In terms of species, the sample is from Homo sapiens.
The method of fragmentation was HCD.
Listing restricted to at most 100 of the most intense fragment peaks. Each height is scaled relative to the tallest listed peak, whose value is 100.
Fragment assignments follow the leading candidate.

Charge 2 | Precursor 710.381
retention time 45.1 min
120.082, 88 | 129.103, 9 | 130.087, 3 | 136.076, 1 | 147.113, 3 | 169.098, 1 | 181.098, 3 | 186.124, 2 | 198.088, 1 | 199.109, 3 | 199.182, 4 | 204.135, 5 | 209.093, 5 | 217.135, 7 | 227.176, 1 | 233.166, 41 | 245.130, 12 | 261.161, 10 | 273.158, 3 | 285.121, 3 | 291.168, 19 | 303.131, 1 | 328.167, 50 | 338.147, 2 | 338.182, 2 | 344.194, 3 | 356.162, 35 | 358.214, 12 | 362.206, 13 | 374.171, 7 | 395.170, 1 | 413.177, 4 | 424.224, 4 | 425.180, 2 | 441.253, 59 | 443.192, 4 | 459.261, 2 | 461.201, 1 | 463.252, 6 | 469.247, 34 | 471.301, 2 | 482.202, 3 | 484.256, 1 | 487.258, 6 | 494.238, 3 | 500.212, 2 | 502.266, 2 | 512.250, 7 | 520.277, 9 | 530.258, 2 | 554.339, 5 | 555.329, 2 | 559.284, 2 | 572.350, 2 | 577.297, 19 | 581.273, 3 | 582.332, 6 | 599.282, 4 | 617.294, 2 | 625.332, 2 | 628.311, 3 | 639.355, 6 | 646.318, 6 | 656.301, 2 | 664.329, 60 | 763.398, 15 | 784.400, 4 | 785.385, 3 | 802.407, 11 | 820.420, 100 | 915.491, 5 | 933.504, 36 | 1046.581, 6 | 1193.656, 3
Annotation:
ion	m/z
F immonium	120.082
y1-H2O+	129.103
y1-NH3+	130.087
y1+	147.113
y2-H2O+	186.124
a2+	199.109
internal LI-CO	199.182
y2+	204.135
b2-H2O+	209.093
internal PF-CO	217.135
internal LI	227.176
internal FL-CO	233.166
internal PF	245.130
internal FL	261.161
y3-H2O+	273.158
y3+	291.168
internal SGGT	303.131
y4-H2O+	344.194
b3-H2O+	356.162
internal PFL	358.214
y4+	362.206
b3+	374.171
a4+	459.261
y5+	463.252
b4-H2O+	469.247
internal PFLI	471.301
b4+	487.258
y6-H2O+	502.266
y6+	520.277
y7-H2O+	559.284
y7+	577.297
b5-H2O+	582.332
b6-H2O+	639.355
y8-H2O+	646.318
y8+	664.329
y9+	763.398
y10-H2O+	802.407
y10+	820.420
y11-H2O+	915.491
y11+	933.504
y12+	1046.581
y13+	1193.656
Ranking:
- EPFLIGVSGGTASGK - 99%
Calculated mass: 1418.7405 Da
Source protein: Uridine-cytidine kinase 2 (UCK2, Q9BZX2)
Position in protein: 19-33
Taxon: Homo sapiens